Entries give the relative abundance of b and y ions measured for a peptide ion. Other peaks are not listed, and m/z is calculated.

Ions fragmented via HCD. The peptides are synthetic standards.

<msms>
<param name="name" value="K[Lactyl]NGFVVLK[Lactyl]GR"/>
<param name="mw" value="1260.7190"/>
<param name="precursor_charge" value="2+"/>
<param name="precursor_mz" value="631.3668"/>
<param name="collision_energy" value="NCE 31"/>
<mz_array>175.119 232.140 315.166 359.200 372.188 432.257 519.256 544.311 618.325 644.409 743.477 890.546 947.567 1061.610</mz_array>
<intensity_array>100 21 38 5 31 24 10 7 8 43 48 15 38 27</intensity_array>
<label>"y1+" "y2+" "b2+" "b6++" "b3+" "y3+" "b4+" "b9++" "b5+" "y5+" "y6+" "y7+" "y8+" "y9+"</label>
</msms>

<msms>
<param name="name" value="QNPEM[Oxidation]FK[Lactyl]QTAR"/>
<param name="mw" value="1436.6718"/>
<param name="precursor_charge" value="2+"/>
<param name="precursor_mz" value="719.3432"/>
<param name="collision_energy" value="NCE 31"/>
<mz_array>175.119 243.109 246.156 340.162 347.204 469.204 475.262 485.245 549.766 598.292 675.378 763.308 822.447 969.482 1098.525 1195.578</mz_array>
<intensity_array>100 31 25 4 39 6 32 4 9 88 47 3 46 60 9 55</intensity_array>
<label>"y1+" "b2+" "y2+" "b3+" "y3+" "b4+" "y4+" "y7++" "y8++" "y9++" "y5+" "b6+" "y6+" "y7+" "y8+" "y9+"</label>
</msms>

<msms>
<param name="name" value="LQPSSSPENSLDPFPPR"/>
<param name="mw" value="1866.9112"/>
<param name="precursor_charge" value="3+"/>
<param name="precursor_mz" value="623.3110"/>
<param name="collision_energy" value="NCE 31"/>
<mz_array>175.119 242.150 272.172 307.176 364.690 369.224 516.293 586.291 600.299 613.346 697.352 721.849 728.373 813.892 826.394 841.457 928.489 940.437 1027.469 1042.532 1255.580 1268.627 1355.659 1442.691 1499.701</mz_array>
<intensity_array>46 57 21 9 3 47 16 6 8 100 1 2 26 11 2 7 1 3 2 8 1 8 4 1 1</intensity_array>
<label>"y1+" "b2+" "y2+" "y5++" "y6++" "y3+" "y4+" "y10++" "b6+" "y5+" "b7+" "y13++" "y6+" "y15++" "b8+" "y7+" "y8+" "b9+" "b10+" "y9+" "b12+" "y11+" "y12+" "y13+" "b14+"</label>
</msms>

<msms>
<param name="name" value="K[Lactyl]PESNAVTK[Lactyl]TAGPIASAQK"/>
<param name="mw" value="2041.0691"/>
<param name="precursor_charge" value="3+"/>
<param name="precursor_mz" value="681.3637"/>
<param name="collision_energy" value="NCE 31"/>
<mz_array>147.113 217.124 275.171 298.176 314.650 346.208 350.169 357.711 386.222 421.740 427.219 433.241 450.227 504.278 514.251 572.322 600.809 622.846 628.294 664.838 699.331 714.414 769.907 771.436 798.399 805.425 808.436 842.473 899.447 943.521 1099.563 1200.611 1244.684 1271.648 1328.669</mz_array>
<intensity_array>16 6 11 12 1 10 4 18 11 2 16 27 15 33 6 12 12 1 15 3 34 50 1 100 39 1 3 50 33 39 3 1 6 1 5</intensity_array>
<label>"y1+" "y4++" "y2+" "b2+" "b5++" "y3+" "b6++" "y7++" "y8++" "y9++" "b3+" "y4+" "b8++" "y5+" "b4+" "y11++" "b10++" "y12++" "b5+" "b12++" "b6+" "y7+" "b14++" "y8+" "b7+" "b15++" "y16++" "y9+" "b8+" "y10+" "b9+" "b10+" "y12+" "b11+" "b12+"</label>
</msms>

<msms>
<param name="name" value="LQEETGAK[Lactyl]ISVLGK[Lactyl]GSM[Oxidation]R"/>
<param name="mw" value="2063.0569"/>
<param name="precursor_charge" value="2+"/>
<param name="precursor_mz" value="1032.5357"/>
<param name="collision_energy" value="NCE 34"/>
<mz_array>175.119 242.150 466.208 723.345 836.429 935.498 1022.530 1135.614 1335.730 1463.789</mz_array>
<intensity_array>100 33 10 16 8 11 21 22 15 11</intensity_array>
<label>"y1+" "b2+" "y4+" "y6+" "y7+" "y8+" "y9+" "y10+" "y11+" "y13+"</label>
</msms>

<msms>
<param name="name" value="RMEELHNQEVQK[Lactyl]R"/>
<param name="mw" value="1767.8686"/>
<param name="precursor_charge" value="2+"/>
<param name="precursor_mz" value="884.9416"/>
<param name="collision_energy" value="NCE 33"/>
<mz_array>175.119 375.235 417.191 546.234 584.264 602.362 1110.565 1167.521 1223.649 1612.775</mz_array>
<intensity_array>100 47 49 75 44 67 64 86 49 63</intensity_array>
<label>"y1+" "y2+" "b3+" "b4+" "b9++" "y4+" "y8+" "b9+" "y9+" "y12+"</label>
</msms>

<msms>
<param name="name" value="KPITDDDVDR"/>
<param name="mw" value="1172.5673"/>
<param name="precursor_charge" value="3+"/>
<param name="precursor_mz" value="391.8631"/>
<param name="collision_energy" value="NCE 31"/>
<mz_array>175.119 195.111 220.647 226.155 252.624 290.146 335.674 339.239 389.214 440.287 442.722 504.241 555.314 619.268 670.341 734.295 785.368 835.343</mz_array>
<intensity_array>100 5 1 17 1 84 4 28 63 11 1 35 21 11 20 2 28 1</intensity_array>
<label>"y1+" "y3++" "b4++" "b2+" "y4++" "y2+" "b6++" "b3+" "y3+" "b4+" "b8++" "y4+" "b5+" "y5+" "b6+" "y6+" "b7+" "y7+"</label>
</msms>

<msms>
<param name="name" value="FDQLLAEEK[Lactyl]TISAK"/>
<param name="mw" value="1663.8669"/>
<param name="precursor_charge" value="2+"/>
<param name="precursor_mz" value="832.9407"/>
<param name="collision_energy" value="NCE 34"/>
<mz_array>147.113 218.150 263.103 305.182 391.161 418.266 489.261 504.245 519.314 524.780 617.329 688.366 719.430 817.409 848.472 977.515 1048.552 1161.636 1274.720 1402.779 1517.806</mz_array>
<intensity_array>10 8 24 31 83 18 1 20 23 1 5 2 16 1 20 39 100 66 21 1 1</intensity_array>
<label>"y1+" "y2+" "b2+" "y3+" "b3+" "y4+" "y8++" "b4+" "y5+" "y9++" "b5+" "b6+" "y6+" "b7+" "y7+" "y8+" "y9+" "y10+" "y11+" "y12+" "y13+"</label>
</msms>

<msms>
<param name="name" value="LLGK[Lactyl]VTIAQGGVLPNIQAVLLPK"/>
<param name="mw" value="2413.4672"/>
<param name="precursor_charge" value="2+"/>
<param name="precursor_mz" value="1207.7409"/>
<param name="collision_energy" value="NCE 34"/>
<mz_array>147.113 227.175 244.166 357.250 470.334 484.313 583.381 684.429 1092.678 1418.873 1617.969</mz_array>
<intensity_array>27 79 100 28 37 71 36 31 74 53 48</intensity_array>
<label>"y1+" "b2+" "y2+" "y3+" "y4+" "b4+" "b5+" "b6+" "y10+" "y14+" "y16+"</label>
</msms>

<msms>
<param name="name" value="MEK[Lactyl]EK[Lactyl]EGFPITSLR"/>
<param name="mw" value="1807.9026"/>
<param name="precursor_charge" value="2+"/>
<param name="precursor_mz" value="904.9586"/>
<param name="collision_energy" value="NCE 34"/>
<mz_array>175.119 261.090 288.203 375.235 461.206 476.283 562.252 590.249 686.420 833.488 890.509 1019.552 1219.668 1348.711 1548.827</mz_array>
<intensity_array>35 10 12 12 39 20 5 13 100 17 77 69 66 71 6</intensity_array>
<label>"y1+" "b2+" "y2+" "y3+" "b3+" "y4+" "b8++" "b4+" "y6+" "y7+" "y8+" "y9+" "y10+" "y11+" "y12+"</label>
</msms>

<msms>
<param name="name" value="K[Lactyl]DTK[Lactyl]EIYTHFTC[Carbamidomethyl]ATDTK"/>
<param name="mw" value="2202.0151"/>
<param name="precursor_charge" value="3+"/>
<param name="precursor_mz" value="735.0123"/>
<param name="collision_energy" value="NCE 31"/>
<mz_array>147.113 182.097 209.103 248.160 268.140 316.150 363.187 373.682 417.198 430.224 464.235 511.756 535.272 540.743 562.280 617.314 630.809 704.343 746.357 754.867 834.882 859.441 920.925 978.438 1080.478 1123.552 1260.611 1407.679 1508.727</mz_array>
<intensity_array>34 1 3 100 1 62 10 1 33 1 10 1 5 1 1 9 4 3 11 1 7 8 2 1 1 4 1 1 1</intensity_array>
<label>"y1+" "y3++" "b3++" "y2+" "y5++" "b2+" "y3+" "b5++" "b3+" "b6++" "y4+" "b7++" "y5+" "y9++" "b8++" "b4+" "b9++" "b10++" "b5+" "b11++" "b12++" "b6+" "b14++" "b15++" "y9+" "b8+" "b9+" "b10+" "b11+"</label>
</msms>

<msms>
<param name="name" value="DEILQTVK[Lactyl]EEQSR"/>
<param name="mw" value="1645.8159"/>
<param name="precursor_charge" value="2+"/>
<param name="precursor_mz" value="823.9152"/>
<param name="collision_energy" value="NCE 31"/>
<mz_array>175.119 245.077 262.151 358.161 390.210 471.245 474.243 500.271 519.252 588.796 599.304 629.314 645.338 648.295 700.351 701.880 799.420 848.411 947.479 1048.527 1176.585 1289.670 1385.679 1402.754</mz_array>
<intensity_array>23 100 19 76 13 13 3 1 7 6 3 2 2 36 3 2 1 61 38 75 53 24 1 2</intensity_array>
<label>"y1+" "b2+" "y2+" "b3+" "y3+" "b4+" "y7++" "b8++" "y4+" "y9++" "b5+" "b10++" "y10++" "y5+" "b6+" "y11++" "b7+" "y6+" "y7+" "y8+" "y9+" "y10+" "b11+" "y11+"</label>
</msms>

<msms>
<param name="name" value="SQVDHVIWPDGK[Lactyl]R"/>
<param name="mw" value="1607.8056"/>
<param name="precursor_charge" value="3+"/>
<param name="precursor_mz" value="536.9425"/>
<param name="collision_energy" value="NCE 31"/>
<mz_array>175.119 216.098 274.145 315.166 322.672 333.664 375.235 390.206 415.711 430.193 432.257 483.246 547.283 567.252 589.285 590.317 644.336 666.321 761.394 779.405 830.416 965.484 1042.568</mz_array>
<intensity_array>21 45 1 1 40 5 2 4 9 1 47 1 21 19 5 1 100 29 4 36 22 3 4</intensity_array>
<label>"y1+" "b2+" "y4++" "b3+" "y5++" "b6++" "y2+" "b7++" "y6++" "b4+" "y3+" "b8++" "y4+" "b5+" "b10++" "y9++" "y5+" "b6+" "y12++" "b7+" "y6+" "b8+" "y8+"</label>
</msms>

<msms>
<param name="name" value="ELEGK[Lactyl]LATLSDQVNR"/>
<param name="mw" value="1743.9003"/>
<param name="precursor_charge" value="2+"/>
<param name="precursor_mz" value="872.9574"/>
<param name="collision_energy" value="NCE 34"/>
<mz_array>175.119 243.134 289.162 372.177 388.230 516.289 629.314 631.316 718.348 742.398 813.435 831.432 914.483 932.480 1003.517 1116.601 1316.717 1373.738 1502.781</mz_array>
<intensity_array>12 16 7 4 5 31 8 8 37 2 2 30 3 64 100 81 10 25 10</intensity_array>
<label>"y1+" "b2+" "y2+" "b3+" "y3+" "y4+" "b5+" "y5+" "y6+" "b6+" "b7+" "y7+" "b8+" "y8+" "y9+" "y10+" "y11+" "y12+" "y13+"</label>
</msms>